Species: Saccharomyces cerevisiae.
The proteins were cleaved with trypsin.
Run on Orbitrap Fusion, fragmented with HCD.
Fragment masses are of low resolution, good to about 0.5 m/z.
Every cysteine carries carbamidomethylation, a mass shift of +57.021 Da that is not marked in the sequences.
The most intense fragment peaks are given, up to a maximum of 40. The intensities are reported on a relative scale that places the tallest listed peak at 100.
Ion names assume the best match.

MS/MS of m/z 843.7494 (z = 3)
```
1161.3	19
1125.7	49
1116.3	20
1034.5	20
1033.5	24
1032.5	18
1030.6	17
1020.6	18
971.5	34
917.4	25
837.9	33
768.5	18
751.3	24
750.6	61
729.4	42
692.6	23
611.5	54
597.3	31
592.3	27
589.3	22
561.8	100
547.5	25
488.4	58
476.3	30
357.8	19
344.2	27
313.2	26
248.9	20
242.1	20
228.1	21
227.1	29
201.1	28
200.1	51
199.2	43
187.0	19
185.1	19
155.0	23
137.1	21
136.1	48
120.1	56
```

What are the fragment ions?
155.0 y1 +K[+8.0142] | 242.1 y2 +S | 313.2 y3 +A | 476.3 y4 +Y | 589.3 y5 +L | 917.4 y8 +EQA | 1030.6 y9 +L | 187.0 b2 +DA | 488.4 b8 2+ | 561.8 b9 2+ +F | 611.5 b10 2+ +V | 750.6 b12 2+ +YD | 692.6 b11 2+ or y17-H2O 3+ | 837.9 precursor-H2O 3+ | 120.1 Imm-F | 136.1 Imm-Y

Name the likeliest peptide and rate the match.
1. DAIHDR[+10.0083]EQFVYDLEQALYASK[+8.0142], 99%

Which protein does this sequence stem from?
6-phosphogluconate dehydrogenase, decarboxylating 2 (GND2, P53319), residues 313 to 333.